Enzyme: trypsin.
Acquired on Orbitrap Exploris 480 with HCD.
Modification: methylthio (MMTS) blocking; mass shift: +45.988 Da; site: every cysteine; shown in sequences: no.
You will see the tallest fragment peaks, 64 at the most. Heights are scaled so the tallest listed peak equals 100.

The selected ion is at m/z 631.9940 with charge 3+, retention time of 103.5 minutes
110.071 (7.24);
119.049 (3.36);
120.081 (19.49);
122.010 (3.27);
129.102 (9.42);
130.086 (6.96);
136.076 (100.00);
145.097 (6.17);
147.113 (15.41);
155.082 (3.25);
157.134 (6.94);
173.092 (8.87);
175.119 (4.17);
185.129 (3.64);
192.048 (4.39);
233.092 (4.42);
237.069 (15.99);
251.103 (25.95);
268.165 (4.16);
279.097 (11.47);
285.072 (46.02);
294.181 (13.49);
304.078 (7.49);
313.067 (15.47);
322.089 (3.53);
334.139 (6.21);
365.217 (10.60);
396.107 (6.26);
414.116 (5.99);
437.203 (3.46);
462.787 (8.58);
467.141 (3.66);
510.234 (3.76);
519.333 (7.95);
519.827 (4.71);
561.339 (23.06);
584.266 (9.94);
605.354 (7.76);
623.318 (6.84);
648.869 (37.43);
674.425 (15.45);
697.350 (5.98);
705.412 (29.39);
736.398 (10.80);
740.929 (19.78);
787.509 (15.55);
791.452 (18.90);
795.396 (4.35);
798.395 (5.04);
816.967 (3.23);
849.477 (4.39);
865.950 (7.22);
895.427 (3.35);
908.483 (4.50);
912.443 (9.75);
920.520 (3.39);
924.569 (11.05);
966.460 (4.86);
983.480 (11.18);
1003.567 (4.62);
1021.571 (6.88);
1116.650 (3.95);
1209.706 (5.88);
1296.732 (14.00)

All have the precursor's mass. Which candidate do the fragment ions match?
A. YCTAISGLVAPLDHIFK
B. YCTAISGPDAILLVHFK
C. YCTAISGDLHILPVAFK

The answer is C. Looking at matched b and y ions, we get 12 for A, 12 for B and 19 for C.

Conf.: very strong
What each peak is:
- 136.076: immonium Y
- 285.072: a2
- 648.869: y12^2
- 705.412: y13^2
- 561.339: y5
- 740.929: y14^2
- 120.081: immonium F
- 791.452: y15^2
- 787.509: y7
- 313.067: b2
- 674.425: y6
- 147.113: y1
- 1296.732: y12
- 294.181: y2
- 924.569: y8
- 365.217: y3
- 129.102: y1-18
- 173.092: int(TA)
- 462.787: y8^2
- 519.333: y9^2
- 605.354: y11^2
- 304.078: int(CTA-18)
- 110.071: immonium H
- 865.950: y16^2
- 130.086: y1-17
- 157.134: int(AI-28)
- 396.107: b3-18
- 145.097: int(TA-28)
- 414.116: b3
- 1209.706: y11
- 268.165: int(PVA)
- 467.141: b4-18
- 185.129: int(AI)
- 322.089: int(CTA)
- 155.082: int(TA-18)
Likely co-fragmented peptide: DYANTLFICR (2+), giving y1 175.119, b2 279.097, y3 437.203, y4 584.266, y5 697.350, y7 912.443, y8 983.480